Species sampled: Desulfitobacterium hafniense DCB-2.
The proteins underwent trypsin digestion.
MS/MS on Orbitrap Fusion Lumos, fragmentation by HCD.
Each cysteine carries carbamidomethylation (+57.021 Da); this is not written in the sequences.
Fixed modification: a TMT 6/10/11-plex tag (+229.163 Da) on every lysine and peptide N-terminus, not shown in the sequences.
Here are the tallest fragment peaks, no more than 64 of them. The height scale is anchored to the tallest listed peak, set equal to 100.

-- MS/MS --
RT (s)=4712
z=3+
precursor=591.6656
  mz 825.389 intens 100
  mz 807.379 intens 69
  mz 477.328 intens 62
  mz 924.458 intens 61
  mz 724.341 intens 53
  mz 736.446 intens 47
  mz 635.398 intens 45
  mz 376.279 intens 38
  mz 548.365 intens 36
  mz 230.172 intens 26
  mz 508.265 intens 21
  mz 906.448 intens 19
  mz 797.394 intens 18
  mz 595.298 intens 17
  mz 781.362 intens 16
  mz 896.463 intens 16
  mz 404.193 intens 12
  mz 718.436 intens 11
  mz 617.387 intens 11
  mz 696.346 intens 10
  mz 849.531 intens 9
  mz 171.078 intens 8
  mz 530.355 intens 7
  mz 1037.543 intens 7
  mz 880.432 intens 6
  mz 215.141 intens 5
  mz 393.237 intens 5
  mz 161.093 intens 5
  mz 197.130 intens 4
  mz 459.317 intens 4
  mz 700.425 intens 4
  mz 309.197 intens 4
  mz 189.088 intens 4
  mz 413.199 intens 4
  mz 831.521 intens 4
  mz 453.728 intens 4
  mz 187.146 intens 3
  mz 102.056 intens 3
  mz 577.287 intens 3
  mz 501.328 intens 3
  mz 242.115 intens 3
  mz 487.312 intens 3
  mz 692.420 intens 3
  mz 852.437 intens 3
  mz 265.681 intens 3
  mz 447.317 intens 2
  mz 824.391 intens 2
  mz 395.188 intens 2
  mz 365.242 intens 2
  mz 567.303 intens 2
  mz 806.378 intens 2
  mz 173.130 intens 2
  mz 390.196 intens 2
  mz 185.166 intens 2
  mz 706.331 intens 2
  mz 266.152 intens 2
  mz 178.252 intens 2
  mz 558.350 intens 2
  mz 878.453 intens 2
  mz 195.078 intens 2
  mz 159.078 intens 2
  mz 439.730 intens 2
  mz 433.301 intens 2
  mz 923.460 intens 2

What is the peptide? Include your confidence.
YDSETVITSATK
ID confidence: high, 99%
Alternative assignments: none close

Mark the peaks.
376.279 is y1, 477.328 is y2, 548.365 is y3, 635.398 is y4, 736.446 is y5, 849.531 is y6, 393.237 is b1, 508.265 is b2, 595.298 is b3, 724.341 is b4, 825.389 is b5, 924.458 is b6, 1037.543 is b7, 459.317 is y2-H2O, 530.355 is y3-H2O, 265.681 is y3-H2O(2+), 617.387 is y4-H2O, 309.197 is y4-H2O(2+), 718.436 is y5-H2O, 831.521 is y6-H2O, 577.287 is b3-H2O, 706.331 is b4-H2O, 807.379 is b5-H2O, 906.448 is b6-H2O, 365.242 is a1, 567.303 is a3, 696.346 is a4, 797.394 is a5, 896.463 is a6, 159.078 is internal-SA, 161.093 is internal-TS-CO, 171.078 is internal-TS-H2O, 187.146 is internal-IT-CO, 189.088 is internal-TS, 197.130 is internal-IT-H2O, 215.141 is internal-IT, 102.056 is E immonium, 230.172 is whole tag

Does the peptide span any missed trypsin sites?
It has none.

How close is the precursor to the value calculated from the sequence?
The calculated m/z comes out at 591.6609, for an error of +7.9 ppm.

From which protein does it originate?
Basic membrane lipoprotein (Dhaf_2259, B8FSS9), residues 275 to 286.